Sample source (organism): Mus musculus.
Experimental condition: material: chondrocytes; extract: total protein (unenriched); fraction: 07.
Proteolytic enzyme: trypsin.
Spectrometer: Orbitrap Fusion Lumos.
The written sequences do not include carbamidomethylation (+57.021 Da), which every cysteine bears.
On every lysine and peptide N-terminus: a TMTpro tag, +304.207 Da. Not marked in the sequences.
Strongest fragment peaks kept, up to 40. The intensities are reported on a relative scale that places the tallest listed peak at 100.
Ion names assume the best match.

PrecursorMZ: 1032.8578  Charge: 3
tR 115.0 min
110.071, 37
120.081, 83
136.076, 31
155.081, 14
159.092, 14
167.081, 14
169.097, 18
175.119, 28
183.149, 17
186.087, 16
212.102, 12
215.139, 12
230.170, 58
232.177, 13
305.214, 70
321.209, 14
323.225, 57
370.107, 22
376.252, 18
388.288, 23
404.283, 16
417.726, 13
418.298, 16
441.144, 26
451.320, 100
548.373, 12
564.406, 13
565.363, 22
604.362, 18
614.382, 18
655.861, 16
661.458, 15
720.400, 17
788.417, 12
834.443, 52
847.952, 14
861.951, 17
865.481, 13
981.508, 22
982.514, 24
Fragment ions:
y1	451.32
y2	614.38
b4	720.40
b6	834.44
b7	981.51
int(AGG)	186.09
imm. F	120.08
imm. Y	136.08
imm. W	159.09
tag ion	305.21
b7 13C	982.51
Shortlist:
1) TGWAGGFFVSTPAFSQDATSYYK [60%]